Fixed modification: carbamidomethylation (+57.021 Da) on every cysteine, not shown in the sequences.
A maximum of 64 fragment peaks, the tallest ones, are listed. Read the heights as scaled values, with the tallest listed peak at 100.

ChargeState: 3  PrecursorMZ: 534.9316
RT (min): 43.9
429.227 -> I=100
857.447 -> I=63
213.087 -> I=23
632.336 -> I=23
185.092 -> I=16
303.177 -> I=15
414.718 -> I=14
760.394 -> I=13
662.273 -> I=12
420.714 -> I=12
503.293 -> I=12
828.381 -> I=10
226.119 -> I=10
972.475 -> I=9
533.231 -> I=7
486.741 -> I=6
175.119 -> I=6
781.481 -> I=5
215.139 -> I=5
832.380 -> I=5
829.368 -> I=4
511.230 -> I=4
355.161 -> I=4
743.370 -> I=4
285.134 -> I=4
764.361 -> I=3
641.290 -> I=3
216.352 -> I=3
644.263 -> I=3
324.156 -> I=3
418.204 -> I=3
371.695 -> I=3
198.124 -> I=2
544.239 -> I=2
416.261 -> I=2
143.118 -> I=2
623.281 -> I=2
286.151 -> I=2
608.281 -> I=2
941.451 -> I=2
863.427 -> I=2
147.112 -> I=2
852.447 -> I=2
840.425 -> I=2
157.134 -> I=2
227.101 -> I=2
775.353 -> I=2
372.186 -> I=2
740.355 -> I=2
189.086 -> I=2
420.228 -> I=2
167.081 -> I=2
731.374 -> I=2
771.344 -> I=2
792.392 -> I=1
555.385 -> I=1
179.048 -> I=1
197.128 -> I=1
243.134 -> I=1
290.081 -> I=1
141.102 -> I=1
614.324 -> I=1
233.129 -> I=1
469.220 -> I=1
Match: HTSESVVVTCLENK (high)
Elemental formula: C66H111N19O25S | Error: +0.7 ppm | Bonds covered: 4 of 13 | Protein: Crystallin beta-gamma domain containing 3 (CRYBG3, G3MZ11) | Position in protein: 582-595 | Order not fixed by the main ion series: H1-V6, T9-N13
Identified fragments: 147.112 y1, 372.186 y3-H2O, 623.281 b6-H2O, 641.290 b6, 740.355 b7, 764.361 y6, 863.427 y7

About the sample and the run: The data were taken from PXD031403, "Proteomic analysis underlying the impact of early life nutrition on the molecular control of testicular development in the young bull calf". The sample comes from Bos taurus. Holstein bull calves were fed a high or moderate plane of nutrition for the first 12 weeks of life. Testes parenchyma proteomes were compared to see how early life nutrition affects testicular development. Experimental condition: material: testes parenchyma. The peptides result from digestion with trypsin. Fragment spectra were generated by HCD and measured on Q Exactive.